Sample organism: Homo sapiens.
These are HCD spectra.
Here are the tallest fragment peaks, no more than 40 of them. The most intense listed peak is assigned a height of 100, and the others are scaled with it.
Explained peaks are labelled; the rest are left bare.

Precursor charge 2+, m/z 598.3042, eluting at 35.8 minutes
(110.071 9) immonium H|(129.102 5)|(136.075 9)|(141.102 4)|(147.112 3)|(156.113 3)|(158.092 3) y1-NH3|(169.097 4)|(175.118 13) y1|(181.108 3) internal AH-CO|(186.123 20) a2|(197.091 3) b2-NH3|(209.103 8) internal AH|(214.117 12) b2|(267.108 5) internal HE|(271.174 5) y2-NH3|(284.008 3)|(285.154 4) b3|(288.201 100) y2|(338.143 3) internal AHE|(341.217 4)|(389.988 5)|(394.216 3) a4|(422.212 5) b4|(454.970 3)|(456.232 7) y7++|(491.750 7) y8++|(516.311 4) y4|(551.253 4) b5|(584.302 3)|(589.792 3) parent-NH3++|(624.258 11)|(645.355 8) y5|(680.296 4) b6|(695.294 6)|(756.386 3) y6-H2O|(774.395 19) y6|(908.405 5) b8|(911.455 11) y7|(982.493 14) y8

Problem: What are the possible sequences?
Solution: NVAHEEIDLR (0.99)

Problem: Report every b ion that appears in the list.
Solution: b2, b3, b4, b5, b6 and b8.